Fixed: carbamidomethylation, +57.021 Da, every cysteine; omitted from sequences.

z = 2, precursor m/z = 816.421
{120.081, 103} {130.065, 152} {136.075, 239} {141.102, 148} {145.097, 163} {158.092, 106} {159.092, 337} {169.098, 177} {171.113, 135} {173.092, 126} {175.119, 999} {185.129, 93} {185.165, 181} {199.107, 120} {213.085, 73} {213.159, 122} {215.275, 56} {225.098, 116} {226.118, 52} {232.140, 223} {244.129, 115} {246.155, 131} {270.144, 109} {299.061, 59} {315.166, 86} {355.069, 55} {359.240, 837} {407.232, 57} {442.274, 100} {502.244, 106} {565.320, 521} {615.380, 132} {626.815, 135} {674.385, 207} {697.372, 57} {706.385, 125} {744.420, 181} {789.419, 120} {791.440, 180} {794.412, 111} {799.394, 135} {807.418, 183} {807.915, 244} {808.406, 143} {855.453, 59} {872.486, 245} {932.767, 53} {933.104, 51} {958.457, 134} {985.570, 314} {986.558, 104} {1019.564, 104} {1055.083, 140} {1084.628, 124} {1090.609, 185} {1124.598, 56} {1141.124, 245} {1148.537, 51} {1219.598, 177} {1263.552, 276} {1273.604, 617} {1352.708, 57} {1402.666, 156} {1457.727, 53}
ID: SGTAADALRDTVDLAR 90%
Modified residues: none; Chemical formula: C66H114N22O26; Theoretical neutral mass: 1630.8275 Da; Matched intensity: 39%; Cleavages seen: 6 of 15; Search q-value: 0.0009; Protein: FMN-dependent alkanal monooxygenase (FRAAL4095, Q0RID3); Species: Frankia alni; Neutral mass: 1630.827 Da
Marked peaks: y1-17 = 158.09 | y1 = 175.12 | internal TAA-18 = 226.12 | internal TAA = 244.13 | y2 = 246.16 | y3 = 359.24 | y10^2 = 565.32 | y6 = 674.39 | y7 = 789.42 | precursor-18^2 = 807.42 | precursor-17^2 = 807.92 | b10 = 958.46 | b13 = 1273.60 | b15 = 1457.73
Another precursor seems to contribute: APTAAQDRPKTDIVIQEIVIDR (3+), giving b2 = 169.10 | b3 = 270.14 | y5 = 615.38 | y6 = 744.42 | y7 = 872.49 | y8 = 985.57

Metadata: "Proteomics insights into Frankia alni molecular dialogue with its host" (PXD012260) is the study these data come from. Species: Frankia alni ACN14a. Proteins were proteolysed with trypsin. Acquisition instrument: Q Exactive.